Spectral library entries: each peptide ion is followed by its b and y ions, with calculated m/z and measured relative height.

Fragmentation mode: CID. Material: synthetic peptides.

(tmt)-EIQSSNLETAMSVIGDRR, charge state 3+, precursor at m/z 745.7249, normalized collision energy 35
308.680   3 "y5++"
331.220   60 "y2+"
358.214   10 "y6++"
359.213   37 "b1+"
401.730   17 "y7++"
446.247   10 "y3+"
467.250   7 "y8++"
472.297   50 "b2+"
502.769   17 "y9++"
503.268   10 "y4+"
553.293   50 "y10++"
600.355   63 "b3+"
616.353   77 "y5+"
617.814   27 "y11++"
674.356   33 "y12++"
687.387   53 "b4+"
715.421   53 "y6+"
731.378   100 "y13++"
774.419   33 "b5+"
802.453   23 "y7+"
818.410   40 "y15++"
882.439   43 "y16++"
888.462   97 "b6+"
933.493   17 "y8+"
938.981   50 "y17++"
1001.547   40 "b7+"
1004.531   23 "y9+"
1031.028   60 "b17++"
1105.578   10 "y10+"
1130.589   30 "b8+"
1231.637   13 "b9+"
1302.674   10 "b10+"
1433.714   7 "b11+"
1904.947   17 "b16+"

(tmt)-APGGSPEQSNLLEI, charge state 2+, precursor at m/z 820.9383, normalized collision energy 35
261.145   4 "y2+"
301.207   100 "b1+"
374.229   8 "y3+"
455.282   4 "b3+"
512.303   8 "b4+"
599.335   65 "b5+"
601.356   4 "y5+"
688.388   8 "y6+"
825.430   8 "b7+"
953.489   27 "b8+"
1040.521   15 "b9+"
1042.542   23 "y9+"
1154.564   19 "b10+"
1267.648   42 "b11+"
1340.669   88 "y13+"
1380.732   35 "b12+"

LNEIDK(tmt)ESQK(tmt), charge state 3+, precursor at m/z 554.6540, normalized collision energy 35
228.134   17 "b2+"
252.671   1 "y2++"
296.187   5 "y3++"
357.177   34 "b3+"
360.708   2 "y4++"
376.276   57 "y1+"
470.261   24 "b4+"
471.777   25 "b6++"
504.334   67 "y2+"
536.298   48 "b7++"
539.337   67 "y5++"
579.814   13 "b8++"
585.288   11 "b5+"
591.366   100 "y3+"
596.851   97 "y6++"
643.843   23 "b9++"
653.393   82 "y7++"
717.914   85 "y8++"
720.409   47 "y4+"
774.935   4 "y9++"
942.546   3 "b6+"
1071.588   2 "b7+"

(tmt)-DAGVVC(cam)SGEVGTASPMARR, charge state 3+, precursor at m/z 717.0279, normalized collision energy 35
267.152   2 "y4++"
315.679   7 "y5++"
331.220   5 "y2+"
345.197   24 "b1+"
359.195   10 "y6++"
394.713   5 "y7++"
402.257   5 "y3+"
416.234   15 "b2+"
445.237   5 "y8++"
473.256   39 "b3+"
523.282   78 "y10++"
533.298   10 "y4+"
572.324   85 "b4+"
587.803   12 "y11++"
616.314   17 "y12++"
630.350   29 "y5+"
659.830   34 "y13++"
671.393   90 "b5+"
739.846   5 "y14++"
788.420   15 "y7+"
789.380   29 "y15++"
831.423   39 "b6+"
838.914   15 "y16++"
867.425   51 "y17++"
889.467   12 "y8+"
902.943   100 "y18++"
918.455   22 "b7+"
946.489   17 "y9+"
975.477   17 "b8+"
987.982   95 "b18++"
1045.557   7 "y10+"
1104.519   56 "b9+"
1174.600   2 "y11+"
1203.588   10 "b10+"
1260.609   10 "b11+"
1318.653   7 "y13+"
1519.726   2 "b14+"

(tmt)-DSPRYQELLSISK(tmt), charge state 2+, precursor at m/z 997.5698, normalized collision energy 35
345.197   2 "b1+"
376.276   5 "y1+"
463.308   5 "y2+"
576.392   2 "y3+"
663.424   5 "y4+"
685.383   1 "b4+"
709.878   2 "b10++"
733.432   2 "y10++"
776.508   3 "y5+"
781.959   7 "y11++"
825.475   100 "y12++"
889.592   6 "y6+"
976.505   4 "b6+"
1105.548   4 "b7+"
1146.693   1 "y8+"
1218.632   1 "b8+"
1309.756   2 "y9+"
1331.716   2 "b9+"
1531.832   2 "b11+"
1649.942   2 "y12+"

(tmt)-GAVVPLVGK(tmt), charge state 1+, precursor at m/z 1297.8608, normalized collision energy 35
376.276   2 "y1+"
433.297   10 "y2+"
457.297   19 "b3+"
532.366   8 "y3+"
556.366   38 "b4+"
645.450   1 "y4+"
653.418   3 "b5+"
742.502   100 "y5+"
766.502   21 "b6+"
841.571   17 "y6+"
865.571   31 "b7+"
922.592   7 "b8+"
940.639   7 "y7+"
1011.676   5 "y8+"

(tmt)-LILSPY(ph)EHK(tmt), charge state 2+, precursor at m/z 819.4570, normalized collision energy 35
343.254   34 "b1+"
376.276   71 "y1+"
443.207   2 "y4++"
456.338   62 "b2+"
491.733   6 "y5++"
513.335   27 "y2+"
535.250   7 "y6++"
569.422   80 "b3+"
591.792   3 "y7++"
631.823   10 "b8++"
642.377   10 "y3+"
648.334   5 "y8++"
656.454   93 "b4+"
753.507   8 "b5+"
885.407   10 "y4+"
982.460   100 "y5+"
1069.492   89 "y6+"
1125.579   12 "b7+"
1182.576   40 "y7+"
1262.638   26 "b8+"
1295.660   18 "y8+"

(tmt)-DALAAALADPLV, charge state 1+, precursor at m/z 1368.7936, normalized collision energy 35
416.234   3 "b2+"
529.318   11 "b3+"
600.355   18 "b4+"
671.393   25 "b5+"
742.430   36 "b6+"
855.514   30 "b7+"
926.551   25 "b8+"
1041.578   100 "b9+"
1138.631   2 "b10+"
1251.715   10 "b11+"

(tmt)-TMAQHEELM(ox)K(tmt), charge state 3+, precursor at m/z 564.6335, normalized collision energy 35
318.701   4 "y3++"
331.218   4 "b1+"
376.276   26 "y1+"
399.710   32 "b5++"
447.744   2 "y5++"
462.258   2 "b2+"
464.231   75 "b6++"
516.273   13 "y6++"
523.311   28 "y2+"
528.753   100 "b7++"
533.295   11 "b3+"
585.295   34 "b8++"
636.395   26 "y3+"
658.812   15 "b9++"
661.354   43 "b4+"
765.438   28 "y4+"
798.413   17 "b5+"
894.480   11 "y5+"
927.456   2 "b6+"

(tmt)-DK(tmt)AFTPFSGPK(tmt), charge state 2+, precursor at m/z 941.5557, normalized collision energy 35
345.197   5 "b1+"
376.276   7 "y1+"
473.328   12 "y2+"
511.308   1 "b5++"
530.350   11 "y3+"
617.382   15 "y4+"
633.368   2 "b7++"
702.455   8 "b2+"
705.395   3 "b9++"
753.922   2 "b10++"
764.450   4 "y5+"
769.461   100 "y10++"
773.492   12 "b3+"
861.503   48 "y6+"
920.561   21 "b4+"
962.551   10 "y7+"
1021.608   22 "b5+"
1109.619   11 "y8+"
1118.661   2 "b6+"
1180.656   10 "y9+"
1265.729   9 "b7+"
1352.761   7 "b8+"
1409.783   8 "b9+"
1506.836   2 "b10+"
1537.914   6 "y10+"